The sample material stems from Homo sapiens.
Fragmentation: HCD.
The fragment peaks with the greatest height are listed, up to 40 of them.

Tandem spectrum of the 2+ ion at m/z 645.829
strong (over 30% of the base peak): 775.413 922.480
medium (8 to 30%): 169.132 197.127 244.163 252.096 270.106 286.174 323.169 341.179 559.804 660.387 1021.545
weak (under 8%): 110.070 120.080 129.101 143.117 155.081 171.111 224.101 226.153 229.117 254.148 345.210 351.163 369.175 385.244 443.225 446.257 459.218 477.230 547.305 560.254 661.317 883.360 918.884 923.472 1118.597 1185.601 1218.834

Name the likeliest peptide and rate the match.
DGPVFDLTTTPK (confidence 99%)

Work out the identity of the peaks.
y8 (922.48), y7 (775.41), int PV-CO (169.13), y2 (244.16), b3 (270.11), y10^2 (559.80), y9 (1021.55), a4 (341.18), y6 (660.39), b3-H2O (252.10), int PV (197.13), y2-H2O (226.15), y5 (547.31), b4 (369.18), y3 (345.21), int PVFD (459.22), y1-H2O (129.10), y10 (1118.60), int GP (155.08), int DL (229.12), y4 (446.26), b4-H2O (351.16), immonium F (120.08), int FDLT (477.23), int GPV (254.15)

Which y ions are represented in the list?
y2, y3, y4, y5, y6, y7, y8, y9 and y10.

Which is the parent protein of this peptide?
Dihydropyrimidinase-related protein 3 (DPYSL3, Q14195), residues 500 to 511.

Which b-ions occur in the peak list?
b3 and b4.

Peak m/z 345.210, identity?
m/z 345.210 is labelled y3, which refers to the last 3 residues (TPK), charge 1+.